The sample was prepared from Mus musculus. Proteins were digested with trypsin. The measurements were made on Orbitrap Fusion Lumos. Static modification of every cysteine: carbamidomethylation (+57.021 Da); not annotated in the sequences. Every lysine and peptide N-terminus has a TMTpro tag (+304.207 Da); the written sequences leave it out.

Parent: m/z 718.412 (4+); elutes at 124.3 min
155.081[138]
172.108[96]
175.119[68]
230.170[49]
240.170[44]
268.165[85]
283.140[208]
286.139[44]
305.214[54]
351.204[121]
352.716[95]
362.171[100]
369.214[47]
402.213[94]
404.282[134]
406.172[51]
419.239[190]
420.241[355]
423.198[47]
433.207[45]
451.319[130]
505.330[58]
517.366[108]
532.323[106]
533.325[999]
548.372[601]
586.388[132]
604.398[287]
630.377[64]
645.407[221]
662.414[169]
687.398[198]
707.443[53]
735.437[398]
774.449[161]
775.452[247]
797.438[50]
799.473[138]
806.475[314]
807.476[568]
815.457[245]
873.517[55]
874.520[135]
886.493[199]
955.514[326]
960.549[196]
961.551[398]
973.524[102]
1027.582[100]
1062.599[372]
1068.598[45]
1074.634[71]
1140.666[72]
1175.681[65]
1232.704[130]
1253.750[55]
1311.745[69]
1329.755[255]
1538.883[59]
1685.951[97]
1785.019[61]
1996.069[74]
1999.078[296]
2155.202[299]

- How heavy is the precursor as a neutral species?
  2869.619 Da, calculated as (m/z − 1.00728) × 4.

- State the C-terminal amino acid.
  The residue is lysine (K).

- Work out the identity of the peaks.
  451.319 (y1), 548.372 (y2), 662.414 (y3), 799.473 (y4), 1027.582 (y6), 1140.666 (y7), 1253.750 (y8), 1538.883 (y11), 1685.951 (y12), 1785.019 (y13), 420.241 (b1), 533.325 (b2), 630.377 (b3), 687.398 (b4), 815.457 (b5), 886.493 (b6), 973.524 (b7), 797.438 (b5-H2O), 955.514 (b7-H2O), 1068.598 (b8-H2O), 505.330 (a2), 268.165 (internal IPG), 283.140 (internal PGQ), 286.139 (internal DVA), 362.171 (internal VFD), 433.207 (internal FDVA), 305.214 (cleaved tag)

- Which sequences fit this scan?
  DIPGQASLVFDVALLDLHNPK, 0.99

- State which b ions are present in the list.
  b1, b2, b3, b4, b5, b6 and b7.